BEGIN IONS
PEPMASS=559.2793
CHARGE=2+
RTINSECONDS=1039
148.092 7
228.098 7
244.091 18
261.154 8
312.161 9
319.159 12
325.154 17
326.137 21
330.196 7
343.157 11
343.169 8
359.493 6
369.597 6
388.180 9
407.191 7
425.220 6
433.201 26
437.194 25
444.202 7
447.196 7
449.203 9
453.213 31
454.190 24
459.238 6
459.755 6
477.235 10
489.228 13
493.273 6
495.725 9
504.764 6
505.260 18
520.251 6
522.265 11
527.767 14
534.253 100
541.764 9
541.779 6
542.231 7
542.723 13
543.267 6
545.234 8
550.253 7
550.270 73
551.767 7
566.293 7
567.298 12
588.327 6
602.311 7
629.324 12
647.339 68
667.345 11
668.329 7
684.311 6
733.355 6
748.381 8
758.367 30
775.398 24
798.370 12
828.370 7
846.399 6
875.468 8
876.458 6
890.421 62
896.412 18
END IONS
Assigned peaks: 319.159 [y(2)] | 433.201 [y(3)] | 534.253 [y(4)] | 647.339 [y(5)] | 775.398 [y(6)] | 890.421 [y(7)] | 343.157 [b(3)] | 629.324 [y(5)-H2O] | 758.367 [y(6)-NH3] | 437.194 [y(7)-NH3²⁺] | 325.154 [b(3)-H2O] | 326.137 [b(3)-NH3] | 453.213 [b(4)-H2O] | 454.190 [b(4)-NH3] | 566.293 [b(5)-H2O] | 667.345 [b(6)-H2O] | 668.329 [b(6)-NH3] | 550.270 [parent-H2O²⁺] | 244.091 [DQ internal]
Rank 1: QVDQLTND[+57.0215]K
Chance of being right: 0.70

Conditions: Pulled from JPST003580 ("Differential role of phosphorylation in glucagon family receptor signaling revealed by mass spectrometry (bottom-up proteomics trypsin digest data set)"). Sample: Homo sapiens. Sample details: strain: FreeStyle 293-F; material: cells; treatment: glucagon (1-29); dose: 1 µM; time: 10 min. Peptides were generated by digestion with trypsin.